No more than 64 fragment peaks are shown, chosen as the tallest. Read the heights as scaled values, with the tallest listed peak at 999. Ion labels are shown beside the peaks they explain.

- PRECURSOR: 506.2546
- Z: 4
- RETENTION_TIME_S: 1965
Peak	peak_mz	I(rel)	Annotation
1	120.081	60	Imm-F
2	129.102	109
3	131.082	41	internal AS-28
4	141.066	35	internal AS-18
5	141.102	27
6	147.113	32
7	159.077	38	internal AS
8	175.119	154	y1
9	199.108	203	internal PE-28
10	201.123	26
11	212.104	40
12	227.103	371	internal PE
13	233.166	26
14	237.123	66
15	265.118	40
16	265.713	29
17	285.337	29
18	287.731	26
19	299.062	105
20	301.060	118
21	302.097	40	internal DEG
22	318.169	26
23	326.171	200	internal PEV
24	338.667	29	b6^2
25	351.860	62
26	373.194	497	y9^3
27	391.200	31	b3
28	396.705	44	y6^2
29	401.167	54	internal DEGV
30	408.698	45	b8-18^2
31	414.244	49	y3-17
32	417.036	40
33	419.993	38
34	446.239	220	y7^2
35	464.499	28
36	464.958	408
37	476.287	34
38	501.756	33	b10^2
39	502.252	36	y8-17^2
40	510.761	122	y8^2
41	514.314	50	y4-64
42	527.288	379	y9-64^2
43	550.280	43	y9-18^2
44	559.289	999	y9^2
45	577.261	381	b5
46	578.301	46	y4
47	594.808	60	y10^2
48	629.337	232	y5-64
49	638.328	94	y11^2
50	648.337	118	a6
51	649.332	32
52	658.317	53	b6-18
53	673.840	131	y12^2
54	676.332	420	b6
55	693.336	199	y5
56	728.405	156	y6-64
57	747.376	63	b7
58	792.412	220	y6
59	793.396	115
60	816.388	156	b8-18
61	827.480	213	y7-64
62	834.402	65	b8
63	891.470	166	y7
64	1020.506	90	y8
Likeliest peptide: KFDEGVASAPEVVDM(ox)QKR [99%]
Modifications: oxidation on M15
Molecular formula: C86H140N24O30S
Precursor error: +0.2 ppm
Intensity explained: 82%
Protein match: Activating signal cointegrator 1 complex subunit 2 (ASCC2, Q9H1I8)
Residues: 101-118
Neutral mass: 2020.989 Da
Order not fixed by the main ion series: K1-D3, E4-G5, M15-K17

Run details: Organism of origin: Homo sapiens. Enzyme used for proteolysis: trypsin. Spectra were acquired by HCD fragmentation.